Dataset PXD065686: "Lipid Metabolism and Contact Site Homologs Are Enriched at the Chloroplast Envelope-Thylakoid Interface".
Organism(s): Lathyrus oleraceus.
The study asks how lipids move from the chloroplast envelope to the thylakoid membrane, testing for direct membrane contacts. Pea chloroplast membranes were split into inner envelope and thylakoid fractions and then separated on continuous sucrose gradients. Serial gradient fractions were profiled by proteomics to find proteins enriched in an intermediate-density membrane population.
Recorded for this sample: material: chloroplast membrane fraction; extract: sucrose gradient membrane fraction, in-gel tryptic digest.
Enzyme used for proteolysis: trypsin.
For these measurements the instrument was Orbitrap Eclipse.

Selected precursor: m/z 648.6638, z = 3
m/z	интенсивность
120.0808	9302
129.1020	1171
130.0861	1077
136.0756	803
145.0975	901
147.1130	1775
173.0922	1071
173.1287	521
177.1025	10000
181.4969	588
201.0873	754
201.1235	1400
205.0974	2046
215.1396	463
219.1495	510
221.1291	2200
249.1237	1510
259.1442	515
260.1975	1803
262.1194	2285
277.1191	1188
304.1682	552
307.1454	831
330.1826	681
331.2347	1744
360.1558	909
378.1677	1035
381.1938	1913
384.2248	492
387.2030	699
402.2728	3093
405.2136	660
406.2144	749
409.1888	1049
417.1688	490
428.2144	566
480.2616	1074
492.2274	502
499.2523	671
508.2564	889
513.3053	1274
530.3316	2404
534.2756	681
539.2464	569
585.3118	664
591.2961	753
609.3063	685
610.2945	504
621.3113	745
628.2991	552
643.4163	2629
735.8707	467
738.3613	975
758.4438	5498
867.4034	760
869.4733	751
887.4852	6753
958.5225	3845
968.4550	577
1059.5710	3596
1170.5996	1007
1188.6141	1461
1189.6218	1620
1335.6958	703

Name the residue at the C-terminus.
Lysine, symbol K.

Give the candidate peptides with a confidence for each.
GFGFVTFETAEDLQAALK (confidence 99%)

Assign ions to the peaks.
120.0808 imm F, 129.1020 y1-H2O, 130.0861 y1-NH3, 145.0975 internal TA-CO, 147.1130 y1, 173.0922 internal TA, 173.1287 internal VT-CO, 177.1025 a2, 201.0873 internal AE, 201.1235 internal VT, 205.0974 b2, 221.1291 internal TF-CO, 249.1237 internal TF, 260.1975 y2, 262.1194 b3, 277.1191 internal FE, 304.1682 internal GFV, 331.2347 y3, 360.1558 internal TFE-H2O, 378.1677 internal TFE, 381.1938 a4, 384.2248 internal LQAA, 402.2728 y4, 405.2136 internal GFVT, 409.1888 b4, 428.2144 internal DLQA, 480.2616 a5, 508.2564 b5, 513.3053 y5-NH3, 530.3316 y5, 591.2961 b6-H2O, 609.3063 b6, 643.4163 y6, 738.3613 b7-H2O, 758.4438 y7, 867.4034 b8-H2O, 869.4733 y8-H2O, 887.4852 y8, 958.5225 y9, 968.4550 b9-H2O, 1059.5710 y10, 1170.5996 y11-H2O, 1188.6141 y11, 1189.6218 y11 isotope

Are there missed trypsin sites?
It has none.

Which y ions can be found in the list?
y1, y2, y3, y4, y5, y6, y7, y8, y9, y10 and y11.

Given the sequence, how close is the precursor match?
Theory gives m/z 648.6632; the error is then +1.0 ppm.

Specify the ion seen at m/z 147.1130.
The signal at m/z 147.1130 corresponds to y1, namely the last residue (K), charge 1+.